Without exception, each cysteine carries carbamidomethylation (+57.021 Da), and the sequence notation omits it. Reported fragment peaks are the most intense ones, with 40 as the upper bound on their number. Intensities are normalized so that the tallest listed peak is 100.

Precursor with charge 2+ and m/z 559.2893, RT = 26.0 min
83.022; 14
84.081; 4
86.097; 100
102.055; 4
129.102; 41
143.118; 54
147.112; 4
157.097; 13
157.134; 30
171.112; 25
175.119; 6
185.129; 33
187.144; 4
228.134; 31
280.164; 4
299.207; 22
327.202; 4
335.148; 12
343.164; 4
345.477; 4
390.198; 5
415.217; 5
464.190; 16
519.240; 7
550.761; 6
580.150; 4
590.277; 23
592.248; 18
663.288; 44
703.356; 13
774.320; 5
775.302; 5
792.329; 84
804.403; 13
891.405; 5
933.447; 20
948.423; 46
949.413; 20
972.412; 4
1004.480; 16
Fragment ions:
  84.08 imm(K-NH3)
  86.10 imm(L/I)
  102.06 imm(E)
  129.10 y1-H2O
  147.11 y1
  157.13 a2
  185.13 b2
  390.20 y3
  415.22 b4
  519.24 y4
  590.28 y5
  703.36 y6
  804.40 y7
  933.45 y8
  1004.48 y9
Interpretation: IAETLAENEK
Match confidence: very strong
Runners-up: none close
Calculated mass: 1116.5663 Da
Error: -2.0 ppm
Share of listed intensity explained: 41%
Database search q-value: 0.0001
Measured neutral mass: 1116.564 Da
Order taken from the database: N8-E9
Probably mixed in: GLGVEAQECR (2+), giving b2 171.11, y1 175.12, b3 228.13, b4 327.20, y2 335.15, y3 464.19, y4 592.25, y5 663.29, y6 792.33, y8 948.42

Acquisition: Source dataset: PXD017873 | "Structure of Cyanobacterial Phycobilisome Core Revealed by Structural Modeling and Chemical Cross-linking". The sample was obtained from Synechocystis sp. PCC 6803 substr. GT-S. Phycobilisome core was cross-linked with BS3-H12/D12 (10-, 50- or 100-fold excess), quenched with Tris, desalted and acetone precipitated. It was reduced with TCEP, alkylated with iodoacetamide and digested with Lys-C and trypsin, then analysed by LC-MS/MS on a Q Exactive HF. Experimental condition: treatment: BS3 chemical cross-linking. Cleaved with trypsin. Instrument | Q Exactive HF.